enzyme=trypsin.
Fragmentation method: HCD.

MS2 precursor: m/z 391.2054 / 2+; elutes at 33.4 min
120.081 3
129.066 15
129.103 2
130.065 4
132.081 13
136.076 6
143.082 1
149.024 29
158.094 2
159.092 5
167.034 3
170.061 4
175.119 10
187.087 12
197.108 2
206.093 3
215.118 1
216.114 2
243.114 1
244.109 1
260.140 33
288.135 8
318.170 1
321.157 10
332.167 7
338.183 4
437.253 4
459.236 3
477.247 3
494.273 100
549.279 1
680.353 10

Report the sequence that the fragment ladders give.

A neutral mass of 780.396 Da follows from the precursor at m/z 391.2054 with charge 2+.

y-ion series, C-terminus onward, starting at 19.018 (water plus a proton):
y1 175.119: +156.101 = R
y2 338.183: +163.064 = Y
y3 437.253: +99.070 = V
y4 494.273: +57.020 = G
y5 680.353: +186.080 = W
From the last y ion to the whole peptide (MH+): 101.05 = T

For the matched peptide, TWGVYR, the calculated mass is 780.392 Da.

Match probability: 0.99
Annotation: 494.273 = y4 | 260.140 = a2 | 321.157 = y2-17 | 680.353 = y5 | 175.119 = y1 | 288.135 = b2 | 332.167 = y5-17^2+ | 136.076 = imm. Y | 159.092 = imm. W | 338.183 = y2 | 437.253 = y3 | 477.247 = y4-17 | 158.094 = y1-17 | 216.114 = int(WG-28) | 244.109 = int(WG)